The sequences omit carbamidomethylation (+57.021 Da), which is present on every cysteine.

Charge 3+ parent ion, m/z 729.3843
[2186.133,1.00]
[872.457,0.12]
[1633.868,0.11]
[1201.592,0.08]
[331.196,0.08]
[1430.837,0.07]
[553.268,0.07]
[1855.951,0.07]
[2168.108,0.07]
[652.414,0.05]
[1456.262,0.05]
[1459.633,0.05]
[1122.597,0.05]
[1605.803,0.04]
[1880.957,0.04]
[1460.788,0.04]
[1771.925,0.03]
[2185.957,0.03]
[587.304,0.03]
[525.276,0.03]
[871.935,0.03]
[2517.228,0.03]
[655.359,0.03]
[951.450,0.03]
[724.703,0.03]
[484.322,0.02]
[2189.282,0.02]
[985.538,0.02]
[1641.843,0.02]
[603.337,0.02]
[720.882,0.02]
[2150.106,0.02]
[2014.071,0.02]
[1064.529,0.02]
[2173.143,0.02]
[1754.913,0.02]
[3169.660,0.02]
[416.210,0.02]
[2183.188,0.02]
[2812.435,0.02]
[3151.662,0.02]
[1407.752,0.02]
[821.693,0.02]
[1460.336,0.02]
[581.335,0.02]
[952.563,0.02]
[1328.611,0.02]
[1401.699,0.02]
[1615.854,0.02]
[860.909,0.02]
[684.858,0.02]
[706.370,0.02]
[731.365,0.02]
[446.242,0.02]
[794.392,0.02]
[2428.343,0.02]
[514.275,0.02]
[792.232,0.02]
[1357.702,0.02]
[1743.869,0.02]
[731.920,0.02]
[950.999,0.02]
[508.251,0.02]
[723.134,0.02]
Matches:
1. SSIQHPETALHISGFHLPSK (99%)
Molecular formula: C98H152N28O29 | Calculated monoisotopic mass: 2185.1280 Da | Precursor mass error: +1.4 ppm | Bond coverage: 11 of 19 | Protein's organism: Mus musculus | Cleavage: one end was not made by the enzyme | Order taken from the database: S1-Q4, P6-E7, T8-A9, G14-F15, P18-K20
Peak annotations: y(3) (331.20), b(4) (416.21), a(5) (525.28), b(5) (553.27), y(5) (581.34), b(15)-H2O^2 (794.39), b(16)^2 (871.94), y(8) (872.46), b(9) (951.45), y(9) (985.54), b(10) (1064.53), y(10) (1122.60), b(11) (1201.59), b(13) (1401.70), y(13) (1407.75), b(15) (1605.80), y(15)-H2O (1615.85), y(15) (1633.87), b(17) (1855.95), y(17)-H2O (1880.96), prec (2186.13)

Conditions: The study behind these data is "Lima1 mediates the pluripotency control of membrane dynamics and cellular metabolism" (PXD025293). The sample was sourced from Mus musculus. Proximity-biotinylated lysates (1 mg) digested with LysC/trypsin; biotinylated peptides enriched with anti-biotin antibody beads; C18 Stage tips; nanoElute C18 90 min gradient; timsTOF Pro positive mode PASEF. Experimental condition: treatment: proximity-dependent biotinylation of Lima1 interactors; extract: anti-biotin antibody enrichment of biotinylated peptides. The sample was digested using trypsin. Acquisition was done on timsTOF Pro. Where isotope peaks gave a fragment's charge, it was converted to its singly charged m/z.